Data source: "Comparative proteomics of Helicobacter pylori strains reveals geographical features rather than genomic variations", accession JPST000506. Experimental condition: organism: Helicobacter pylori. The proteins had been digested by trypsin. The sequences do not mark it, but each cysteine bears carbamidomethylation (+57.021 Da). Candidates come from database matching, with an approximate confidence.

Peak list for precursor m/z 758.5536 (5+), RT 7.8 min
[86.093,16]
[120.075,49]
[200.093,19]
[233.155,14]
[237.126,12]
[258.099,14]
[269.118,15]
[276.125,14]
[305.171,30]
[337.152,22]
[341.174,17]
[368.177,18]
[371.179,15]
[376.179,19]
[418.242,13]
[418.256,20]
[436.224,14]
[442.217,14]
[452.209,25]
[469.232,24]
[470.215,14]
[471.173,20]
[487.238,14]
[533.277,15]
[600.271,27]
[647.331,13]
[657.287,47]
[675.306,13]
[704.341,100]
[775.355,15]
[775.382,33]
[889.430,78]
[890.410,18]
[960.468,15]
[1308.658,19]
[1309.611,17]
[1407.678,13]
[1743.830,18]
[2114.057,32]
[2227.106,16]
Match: QASVTMGPSGN[Deamidated]GGAAGAFLDAALAQHVFNSANAGNDLSAK [tentative, 50%]; QASVTMGPSGNGGAAGAFLDAALAQHVFNSANAGNDLSAK selected as M+1 [speculative, 25%]; anything else [speculative, 25%]
Either deamidation, or the instrument picked a heavier isotope.
Observed mass: 3787.732 Da
Peaks accounted for under the best match:
[86.093,16] <Imm-L/I>
[120.075,49] <unknown>
[200.093,19] <unknown>
[233.155,14] <unknown>
[237.126,12] <unknown>
[258.099,14] <unknown>
[269.118,15] <b3-H2O>
[276.125,14] <unknown>
[305.171,30] <y3>
[337.152,22] <unknown>
[341.174,17] <unknown>
[368.177,18] <b4-H2O>
[371.179,15] <unknown>
[376.179,19] <int. FLD>
[418.242,13] <unknown>
[418.256,20] <y4>
[436.224,14] <y9-H2O 2+>
[442.217,14] <unknown>
[452.209,25] <unknown>
[469.232,24] <b5-H2O>
[470.215,14] <b5-NH3>
[471.173,20] <int. PSGN[Deamidated]GG>
[487.238,14] <b5>
[533.277,15] <y5>
[600.271,27] <b6-H2O>
[647.331,13] <y6>
[657.287,47] <b7-H2O>
[675.306,13] <b7>
[704.341,100] <y7>
[775.355,15] <unknown>
[775.382,33] <y8>
[889.430,78] <y9>
[890.410,18] <unknown>
[960.468,15] <y10>
[1308.658,19] <y13>
[1309.611,17] <unknown>
[1407.678,13] <y14>
[1743.830,18] <y17>
[2114.057,32] <y21>
[2227.106,16] <y22>